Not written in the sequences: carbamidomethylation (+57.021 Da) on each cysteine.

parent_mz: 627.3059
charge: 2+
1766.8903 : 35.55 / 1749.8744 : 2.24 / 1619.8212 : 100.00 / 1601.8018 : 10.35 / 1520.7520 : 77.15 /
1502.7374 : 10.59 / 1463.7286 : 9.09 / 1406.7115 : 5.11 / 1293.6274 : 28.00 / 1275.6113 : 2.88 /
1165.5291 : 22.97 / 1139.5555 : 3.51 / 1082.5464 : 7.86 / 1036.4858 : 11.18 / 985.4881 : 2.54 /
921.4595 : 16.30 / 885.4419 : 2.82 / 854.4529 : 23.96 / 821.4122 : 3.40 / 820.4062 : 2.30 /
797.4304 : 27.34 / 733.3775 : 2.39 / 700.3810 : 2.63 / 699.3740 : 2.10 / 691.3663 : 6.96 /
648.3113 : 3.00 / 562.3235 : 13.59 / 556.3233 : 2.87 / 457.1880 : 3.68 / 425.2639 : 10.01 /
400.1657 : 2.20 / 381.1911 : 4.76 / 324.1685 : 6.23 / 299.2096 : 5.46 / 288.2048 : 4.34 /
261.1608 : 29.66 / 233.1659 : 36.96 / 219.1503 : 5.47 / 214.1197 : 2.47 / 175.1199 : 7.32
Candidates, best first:
1. GGGPMGPGSGPNLR, 99%
Molecular formula: C51H84N18O17S
Monoisotopic mass: 1252.5983 Da
Precursor mass error: -0.8 ppm
Explained intensity: 15%
Bond coverage: 8 of 13
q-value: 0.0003
From protein: Decreased expression in renal and prostate cancer protein (DERPC, P0CG12)
Protein positions: 173-186
Peaks accounted for: 797.4304 y8 | 854.4529 y9 | 1082.5464 y11 | 175.1199 y1 | 288.2048 y2 | 457.1880 b6 | 556.3233 y5 | 700.3810 y7 | 985.4881 y10 | 400.1657 b5

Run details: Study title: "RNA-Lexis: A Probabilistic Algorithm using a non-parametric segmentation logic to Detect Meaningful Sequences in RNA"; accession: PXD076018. This one is from Homo sapiens. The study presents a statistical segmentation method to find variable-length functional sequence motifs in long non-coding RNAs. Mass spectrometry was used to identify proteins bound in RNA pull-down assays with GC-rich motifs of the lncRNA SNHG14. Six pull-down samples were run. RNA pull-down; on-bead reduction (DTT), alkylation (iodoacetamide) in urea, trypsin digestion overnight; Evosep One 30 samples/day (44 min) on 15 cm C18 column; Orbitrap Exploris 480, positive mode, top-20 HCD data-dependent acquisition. Cleaved with trypsin. Instrument = Orbitrap Exploris 480. Fragment peaks have been charge-reduced to 1+ wherever their charge could be determined.